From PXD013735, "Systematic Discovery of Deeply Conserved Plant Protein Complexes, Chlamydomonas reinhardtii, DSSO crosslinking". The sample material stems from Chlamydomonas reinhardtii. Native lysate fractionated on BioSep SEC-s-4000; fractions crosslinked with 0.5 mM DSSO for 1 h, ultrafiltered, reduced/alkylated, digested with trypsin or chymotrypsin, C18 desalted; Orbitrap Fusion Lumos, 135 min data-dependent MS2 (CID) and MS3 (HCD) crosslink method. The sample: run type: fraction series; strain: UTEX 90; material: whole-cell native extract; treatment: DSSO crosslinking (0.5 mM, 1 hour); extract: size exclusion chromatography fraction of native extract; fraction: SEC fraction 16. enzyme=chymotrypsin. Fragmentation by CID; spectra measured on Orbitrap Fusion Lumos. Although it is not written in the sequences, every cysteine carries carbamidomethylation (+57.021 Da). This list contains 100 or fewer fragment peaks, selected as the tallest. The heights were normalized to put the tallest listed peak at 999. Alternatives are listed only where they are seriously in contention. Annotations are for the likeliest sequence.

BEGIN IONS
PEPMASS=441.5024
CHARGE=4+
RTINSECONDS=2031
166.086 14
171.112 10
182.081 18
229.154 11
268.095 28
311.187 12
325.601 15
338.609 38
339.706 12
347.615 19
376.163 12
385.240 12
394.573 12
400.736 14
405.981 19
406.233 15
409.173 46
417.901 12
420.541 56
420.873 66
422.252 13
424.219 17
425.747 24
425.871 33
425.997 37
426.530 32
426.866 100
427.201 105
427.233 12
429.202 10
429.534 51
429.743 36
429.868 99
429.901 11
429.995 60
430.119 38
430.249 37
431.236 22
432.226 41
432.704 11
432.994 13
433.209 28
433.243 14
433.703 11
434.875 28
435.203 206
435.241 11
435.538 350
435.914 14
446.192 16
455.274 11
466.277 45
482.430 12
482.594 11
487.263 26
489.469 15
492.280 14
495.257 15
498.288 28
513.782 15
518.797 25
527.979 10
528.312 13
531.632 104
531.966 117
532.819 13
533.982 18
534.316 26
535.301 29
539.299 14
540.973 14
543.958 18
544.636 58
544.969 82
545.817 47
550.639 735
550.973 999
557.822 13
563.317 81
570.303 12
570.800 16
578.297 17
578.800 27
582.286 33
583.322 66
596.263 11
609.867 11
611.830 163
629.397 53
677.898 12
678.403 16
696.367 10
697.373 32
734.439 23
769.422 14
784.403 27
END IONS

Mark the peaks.
y1: 182.081
y3: 424.219
y4: 495.257
y5: 582.286
y8^2+: 433.243
y10^2+: 545.817
y11^2+: 609.867
y14^3+: 531.632
y15^3+: 550.639
b2: 171.112
b11^3+: 394.573
b14^2+: 734.439
b15^3+: 527.979
b15^3+ iso1: 528.312
y14^3+ iso1: 531.966
y15^3+ iso1: 550.973

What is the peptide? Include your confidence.
LGCTIKPKLGLSAKNY (secure, 99%)

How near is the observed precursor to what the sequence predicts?
By calculation the m/z is 441.5026, which means an error of -0.4 ppm.

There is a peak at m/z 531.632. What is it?
m/z: 531.632 | Ion: y14^3+ | Description: the last 14 residues (CTIKPKLGLSAKNY), charge 3+